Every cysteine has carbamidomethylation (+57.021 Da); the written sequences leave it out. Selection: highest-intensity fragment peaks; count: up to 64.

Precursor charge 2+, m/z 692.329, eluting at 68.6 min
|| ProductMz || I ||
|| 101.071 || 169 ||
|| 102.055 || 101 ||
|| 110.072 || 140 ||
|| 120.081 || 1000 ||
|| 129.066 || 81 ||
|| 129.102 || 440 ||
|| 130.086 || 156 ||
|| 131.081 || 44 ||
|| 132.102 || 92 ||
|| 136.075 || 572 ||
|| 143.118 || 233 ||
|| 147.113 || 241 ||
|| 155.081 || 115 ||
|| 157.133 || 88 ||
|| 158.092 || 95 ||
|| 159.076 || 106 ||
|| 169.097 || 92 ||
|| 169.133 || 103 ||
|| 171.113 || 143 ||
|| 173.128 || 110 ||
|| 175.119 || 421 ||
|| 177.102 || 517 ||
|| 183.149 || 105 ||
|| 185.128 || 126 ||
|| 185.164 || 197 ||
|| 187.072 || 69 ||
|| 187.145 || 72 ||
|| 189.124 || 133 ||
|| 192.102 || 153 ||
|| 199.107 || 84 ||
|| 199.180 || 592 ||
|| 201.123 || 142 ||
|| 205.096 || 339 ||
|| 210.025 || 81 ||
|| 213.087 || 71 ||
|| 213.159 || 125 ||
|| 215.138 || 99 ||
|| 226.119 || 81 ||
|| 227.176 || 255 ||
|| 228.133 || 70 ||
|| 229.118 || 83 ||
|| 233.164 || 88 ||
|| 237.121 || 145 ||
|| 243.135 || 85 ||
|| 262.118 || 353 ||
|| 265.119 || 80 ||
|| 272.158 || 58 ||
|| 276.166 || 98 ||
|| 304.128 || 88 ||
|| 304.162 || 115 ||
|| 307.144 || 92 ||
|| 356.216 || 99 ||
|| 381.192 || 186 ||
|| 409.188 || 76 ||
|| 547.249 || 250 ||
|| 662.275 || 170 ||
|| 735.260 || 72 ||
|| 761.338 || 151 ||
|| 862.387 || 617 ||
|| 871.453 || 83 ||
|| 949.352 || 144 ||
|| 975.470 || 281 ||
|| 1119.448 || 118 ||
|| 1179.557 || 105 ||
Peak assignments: 120.081 [immonium F], 862.387 [y7+], 177.102 [a2+], 175.119 [y1+], 262.118 [b3+], 205.096 [b2+], 975.470 [y8+], 547.249 [y4+], 381.192 [a4+], 662.275 [y5+], 761.338 [y6+], 304.162 [y2+], 1179.557 [y10+], 102.055 [immonium E], 158.092 [y1-NH3+], 409.188 [b4+]
Possible peptides:
1) GFGFITVDNEER (99%)
Chemical formula: C61H90N16O21 | Theoretical neutral mass: 1382.6466 Da | Matched intensity: 42% | Species: Phaeocystis antarctica | Stretches of unproven order: G1-F2, N9-E10

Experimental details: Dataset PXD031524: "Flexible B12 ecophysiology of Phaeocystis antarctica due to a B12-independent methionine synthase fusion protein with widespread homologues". The biological material was derived from Phaeocystis antarctica. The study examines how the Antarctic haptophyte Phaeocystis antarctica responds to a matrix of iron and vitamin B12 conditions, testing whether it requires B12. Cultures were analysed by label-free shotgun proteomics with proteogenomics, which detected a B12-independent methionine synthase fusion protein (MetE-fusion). Cleaved with trypsin. Instrument used: Q Exactive.